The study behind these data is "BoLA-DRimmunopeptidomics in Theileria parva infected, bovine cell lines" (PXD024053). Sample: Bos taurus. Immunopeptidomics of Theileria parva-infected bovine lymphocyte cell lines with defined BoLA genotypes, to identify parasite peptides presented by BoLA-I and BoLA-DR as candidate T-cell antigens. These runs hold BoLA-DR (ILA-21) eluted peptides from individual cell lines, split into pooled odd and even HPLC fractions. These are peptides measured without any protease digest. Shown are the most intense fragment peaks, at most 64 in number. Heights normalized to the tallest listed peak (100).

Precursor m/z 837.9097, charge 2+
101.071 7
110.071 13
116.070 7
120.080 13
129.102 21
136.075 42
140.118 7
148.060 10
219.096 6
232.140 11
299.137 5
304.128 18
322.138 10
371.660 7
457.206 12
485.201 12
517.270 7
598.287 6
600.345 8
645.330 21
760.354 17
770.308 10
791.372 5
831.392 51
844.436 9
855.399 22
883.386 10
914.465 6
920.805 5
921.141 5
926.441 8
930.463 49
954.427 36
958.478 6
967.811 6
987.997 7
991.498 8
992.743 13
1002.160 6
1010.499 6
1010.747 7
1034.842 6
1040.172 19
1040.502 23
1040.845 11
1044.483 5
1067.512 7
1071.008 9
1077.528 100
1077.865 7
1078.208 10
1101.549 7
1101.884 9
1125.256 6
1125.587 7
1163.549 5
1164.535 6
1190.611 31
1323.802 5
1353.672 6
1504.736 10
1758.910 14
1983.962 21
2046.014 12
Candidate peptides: {"ASYYIFVADGAAVDGR": "99%"}
Formula: C76H111N19O24 | Explained intensity: 47% | Backbone bonds with an ion: 9 of 15 | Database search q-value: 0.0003 | From protein: Ferric-chelate reductase 1 (FRRS1, A2VE04) | Protein positions: 322-337 | Species: Bos taurus
Explained peaks: {"y2": 232.140, "y5": 517.270, "y7": 645.330, "y8": 760.354, "y9": 831.392, "y10": 930.463, "y11": 1077.528, "y12": 1190.611, "y13": 1353.672, "b3": 322.138, "b4": 485.201, "b5": 598.287, "b3-H2O": 304.128, "a4": 457.206, "Imm-F": 120.080, "Imm-Y": 136.075}